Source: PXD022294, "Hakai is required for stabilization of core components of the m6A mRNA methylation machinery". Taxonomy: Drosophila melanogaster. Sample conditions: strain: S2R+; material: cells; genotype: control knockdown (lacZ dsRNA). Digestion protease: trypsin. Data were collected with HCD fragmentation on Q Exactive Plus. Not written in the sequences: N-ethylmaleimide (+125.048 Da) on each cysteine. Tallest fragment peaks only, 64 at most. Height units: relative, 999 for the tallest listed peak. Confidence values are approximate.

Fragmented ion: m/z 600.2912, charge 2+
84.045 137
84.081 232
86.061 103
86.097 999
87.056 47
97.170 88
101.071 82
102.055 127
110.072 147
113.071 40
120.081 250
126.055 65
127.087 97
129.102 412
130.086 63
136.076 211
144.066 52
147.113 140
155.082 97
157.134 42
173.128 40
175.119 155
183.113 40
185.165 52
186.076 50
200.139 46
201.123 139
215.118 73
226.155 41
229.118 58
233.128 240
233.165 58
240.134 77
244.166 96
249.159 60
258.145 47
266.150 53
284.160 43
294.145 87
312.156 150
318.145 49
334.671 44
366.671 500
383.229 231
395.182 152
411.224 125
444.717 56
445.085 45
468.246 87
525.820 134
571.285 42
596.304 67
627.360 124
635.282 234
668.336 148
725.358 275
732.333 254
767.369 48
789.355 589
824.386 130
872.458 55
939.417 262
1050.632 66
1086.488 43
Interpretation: [-17.0265]-QSLVGPPESM[+15.9949]R
Est. probability: 98%
Modified residues: cyclisation to pyroglutamate on the N-terminus and oxidation on M10
Molecular formula: C50H82N14O18S
Share of listed intensity explained: 57%
Backbone bonds with an ion: 5 of 10
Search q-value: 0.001
Protein: Eukaryotic translation initiation factor 3 subunit C (eIF3c, A1ZAX1)
Location: 690-700
Observed mass: 1198.568 Da
Residues whose order the peaks leave open: Q1-L3, P7-M10
Annotation:
ion	m/z
imm. L/I	86.097
y7	789.355
y6^2	366.671
y7-CH4SO	725.358
y6	732.333
y5	635.282
a4	383.229
y1	175.119
y7^2	395.182
b3	312.156
y6-CH4SO	668.336
int. SL	201.123
a1	84.045
imm. E	102.055
b4	411.224
int. GP-CO	127.087
int. GP	155.082
b5	468.246
b3-H2O	294.145
imm. Q	101.071
y8^2	444.717
y5^2	318.145
y6-CH4SO^2	334.671
a3	284.160
y5-CH4SO	571.285
int. SL-CO	173.128
int. SL-H2O	183.113